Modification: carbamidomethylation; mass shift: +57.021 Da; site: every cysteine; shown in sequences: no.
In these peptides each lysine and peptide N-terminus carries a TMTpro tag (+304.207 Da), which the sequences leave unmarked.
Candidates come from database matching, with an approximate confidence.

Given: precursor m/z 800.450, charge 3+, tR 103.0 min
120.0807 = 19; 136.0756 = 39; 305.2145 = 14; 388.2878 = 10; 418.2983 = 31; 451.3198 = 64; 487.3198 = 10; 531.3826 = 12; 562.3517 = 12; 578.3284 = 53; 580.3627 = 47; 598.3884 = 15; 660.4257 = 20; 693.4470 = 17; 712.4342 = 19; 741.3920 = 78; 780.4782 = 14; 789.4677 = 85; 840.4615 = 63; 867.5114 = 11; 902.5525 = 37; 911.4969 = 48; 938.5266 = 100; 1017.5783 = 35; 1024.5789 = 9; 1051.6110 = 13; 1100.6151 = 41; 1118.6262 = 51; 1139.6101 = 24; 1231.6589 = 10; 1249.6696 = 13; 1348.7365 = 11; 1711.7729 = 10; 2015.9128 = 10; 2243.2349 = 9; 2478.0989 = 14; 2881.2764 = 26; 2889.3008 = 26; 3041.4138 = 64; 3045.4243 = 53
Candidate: ILEEIDTMVLPENFK
Posterior probability: 99%
Lower-ranked matches: -
Mods: only the fixed ones; Theoretical neutral mass: 2398.3315 Da; Intensity explained: 48%; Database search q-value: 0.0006; Taxon: Rattus norvegicus; Order taken from the database: P11-E12
Ions assigned: 120.0807: imm(F), 305.2145: tag ion, 418.2983: b1, 451.3198: y1, 531.3826: b2, 598.3884: y2, 660.4257: b3, 712.4342: y3, 789.4677: b4, 902.5525: b5, 938.5266: y5, 1017.5783: b6, 1051.6110: y6, 1100.6151: b7-H2O, 1118.6262: b7, 1231.6589: b8-H2O, 1249.6696: b8, 1348.7365: b9

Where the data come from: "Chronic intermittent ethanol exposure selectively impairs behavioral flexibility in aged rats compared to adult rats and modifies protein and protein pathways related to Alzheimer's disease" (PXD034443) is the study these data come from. This one is from Rattus norvegicus. Sample details: material: hippocampus; time: aged (70 weeks old at start); tmt mix: ethanol gavage and water gavage rats; fraction: 2. Digestion was done with trypsin. The measurements were made on Q Exactive HF.